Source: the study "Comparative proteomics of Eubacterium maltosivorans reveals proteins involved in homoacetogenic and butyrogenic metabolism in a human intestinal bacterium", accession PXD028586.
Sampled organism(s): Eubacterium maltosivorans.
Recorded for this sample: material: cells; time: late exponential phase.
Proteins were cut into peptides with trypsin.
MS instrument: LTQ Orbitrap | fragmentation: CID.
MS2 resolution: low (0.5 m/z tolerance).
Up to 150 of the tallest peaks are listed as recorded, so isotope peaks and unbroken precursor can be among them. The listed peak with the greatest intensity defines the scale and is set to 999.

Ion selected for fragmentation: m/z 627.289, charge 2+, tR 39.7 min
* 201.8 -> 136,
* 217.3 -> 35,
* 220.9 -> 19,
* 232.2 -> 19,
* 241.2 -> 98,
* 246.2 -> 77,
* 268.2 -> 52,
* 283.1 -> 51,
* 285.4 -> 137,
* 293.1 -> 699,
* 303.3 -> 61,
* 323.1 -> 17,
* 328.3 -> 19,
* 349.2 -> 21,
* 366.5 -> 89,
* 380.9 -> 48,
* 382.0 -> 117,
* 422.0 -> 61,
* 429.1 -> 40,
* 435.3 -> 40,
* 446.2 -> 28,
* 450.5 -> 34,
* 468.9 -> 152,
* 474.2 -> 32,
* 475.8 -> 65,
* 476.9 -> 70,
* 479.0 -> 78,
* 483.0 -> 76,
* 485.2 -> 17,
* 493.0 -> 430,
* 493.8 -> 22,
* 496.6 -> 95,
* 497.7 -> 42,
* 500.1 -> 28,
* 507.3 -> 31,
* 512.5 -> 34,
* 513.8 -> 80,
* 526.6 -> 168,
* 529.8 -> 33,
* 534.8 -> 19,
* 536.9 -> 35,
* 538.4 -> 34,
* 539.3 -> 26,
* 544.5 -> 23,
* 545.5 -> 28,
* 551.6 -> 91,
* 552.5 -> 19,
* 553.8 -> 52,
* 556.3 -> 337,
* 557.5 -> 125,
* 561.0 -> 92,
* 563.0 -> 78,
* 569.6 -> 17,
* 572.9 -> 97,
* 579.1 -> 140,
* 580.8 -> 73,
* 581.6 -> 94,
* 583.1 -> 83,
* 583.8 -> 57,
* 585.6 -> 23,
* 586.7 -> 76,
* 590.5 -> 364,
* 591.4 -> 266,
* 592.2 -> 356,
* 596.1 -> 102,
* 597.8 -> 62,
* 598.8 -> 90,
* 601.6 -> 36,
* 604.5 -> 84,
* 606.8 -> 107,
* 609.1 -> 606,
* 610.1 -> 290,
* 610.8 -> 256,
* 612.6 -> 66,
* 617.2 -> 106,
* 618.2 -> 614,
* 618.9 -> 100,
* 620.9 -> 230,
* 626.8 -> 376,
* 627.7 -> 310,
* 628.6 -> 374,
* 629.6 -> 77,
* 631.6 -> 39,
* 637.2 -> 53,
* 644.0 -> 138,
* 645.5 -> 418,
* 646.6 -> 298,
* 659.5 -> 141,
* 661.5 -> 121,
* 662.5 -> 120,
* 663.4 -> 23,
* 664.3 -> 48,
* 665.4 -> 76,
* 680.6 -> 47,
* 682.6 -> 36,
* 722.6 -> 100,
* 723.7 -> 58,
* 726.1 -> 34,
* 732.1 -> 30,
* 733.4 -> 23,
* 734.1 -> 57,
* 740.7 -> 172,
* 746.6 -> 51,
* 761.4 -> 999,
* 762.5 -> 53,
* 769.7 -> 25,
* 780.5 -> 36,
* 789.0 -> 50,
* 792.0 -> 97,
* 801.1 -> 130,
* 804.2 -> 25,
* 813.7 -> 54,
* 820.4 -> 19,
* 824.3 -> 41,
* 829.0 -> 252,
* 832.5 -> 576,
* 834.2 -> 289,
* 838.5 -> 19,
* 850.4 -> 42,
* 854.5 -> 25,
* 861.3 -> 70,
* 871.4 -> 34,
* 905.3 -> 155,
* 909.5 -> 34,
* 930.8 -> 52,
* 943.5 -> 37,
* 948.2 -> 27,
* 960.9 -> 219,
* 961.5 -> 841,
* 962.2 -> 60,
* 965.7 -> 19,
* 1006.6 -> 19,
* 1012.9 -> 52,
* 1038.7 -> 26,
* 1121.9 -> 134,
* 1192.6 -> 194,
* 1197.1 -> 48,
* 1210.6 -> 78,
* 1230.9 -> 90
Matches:
- YEEAPAMISDK	99%
Modified residues: none
Molecular formula: C54H84N12O20S
Calculated mass: 1252.5646 Da
Explained intensity: 27%
Cleavages seen: 6 of 10
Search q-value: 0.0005
Protein: Elongation factor G (fusA, A0A4P9CBN8)
Position in protein: 672-682
Precursor neutral mass: 1252.563 Da
Residues the ladder does not order: Y1-E2, M7-I8, S9-K11
Marked peaks: b2 293.1 | y3 349.2 | b4 493.0 | b4 13C 493.8 | parent-H2O++ 618.2 | b6 661.5 | y6 664.3 | y7 761.4 | y7 13C 762.5 | y8 832.5 | b8 905.3 | y9-H2O 943.5 | y9 961.5